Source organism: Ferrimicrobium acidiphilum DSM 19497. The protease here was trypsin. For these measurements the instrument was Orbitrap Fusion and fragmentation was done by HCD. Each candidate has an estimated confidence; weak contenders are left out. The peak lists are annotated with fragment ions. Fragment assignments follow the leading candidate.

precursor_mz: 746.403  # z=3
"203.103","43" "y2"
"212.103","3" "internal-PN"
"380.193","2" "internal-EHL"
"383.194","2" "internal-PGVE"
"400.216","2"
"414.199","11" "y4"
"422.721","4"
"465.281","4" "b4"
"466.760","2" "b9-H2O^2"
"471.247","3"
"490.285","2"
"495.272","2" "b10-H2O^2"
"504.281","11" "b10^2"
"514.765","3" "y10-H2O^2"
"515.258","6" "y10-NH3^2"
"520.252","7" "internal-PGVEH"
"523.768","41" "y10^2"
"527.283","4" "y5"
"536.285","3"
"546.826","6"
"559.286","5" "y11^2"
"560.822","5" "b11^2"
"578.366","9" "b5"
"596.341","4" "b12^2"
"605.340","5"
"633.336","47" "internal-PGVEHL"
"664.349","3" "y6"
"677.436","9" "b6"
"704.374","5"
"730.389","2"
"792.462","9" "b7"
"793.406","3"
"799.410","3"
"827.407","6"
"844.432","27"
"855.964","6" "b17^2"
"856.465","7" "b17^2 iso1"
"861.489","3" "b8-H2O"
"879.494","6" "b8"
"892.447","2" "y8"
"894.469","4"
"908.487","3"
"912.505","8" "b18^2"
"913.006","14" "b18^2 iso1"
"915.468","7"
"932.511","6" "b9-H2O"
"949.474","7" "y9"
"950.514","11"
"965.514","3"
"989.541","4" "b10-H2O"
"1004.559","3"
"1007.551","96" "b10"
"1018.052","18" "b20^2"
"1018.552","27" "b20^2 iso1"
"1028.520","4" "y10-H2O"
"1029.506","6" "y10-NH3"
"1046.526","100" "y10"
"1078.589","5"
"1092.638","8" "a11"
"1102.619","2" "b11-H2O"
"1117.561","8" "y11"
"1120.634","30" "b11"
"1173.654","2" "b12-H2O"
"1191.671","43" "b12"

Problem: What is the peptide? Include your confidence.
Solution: LLTHLVDSAGLAPGVEHLPNPS
Estimated confidence: very strong
Runners-up: none

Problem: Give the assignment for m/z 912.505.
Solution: Ion: b18^2. m/z: 912.505. Corresponds to the first 18 residues (LLTHLVDSAGLAPGVEHL), charge 2+.

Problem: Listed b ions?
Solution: b4, b5, b6, b7, b8, b10, b11, b12, b17, b18 and b20.

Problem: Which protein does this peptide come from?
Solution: NAD-specific glutamate dehydrogenase (gdhB, A0A0D8FYP6), residues 1212 to 1233.

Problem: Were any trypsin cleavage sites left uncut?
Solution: None were missed.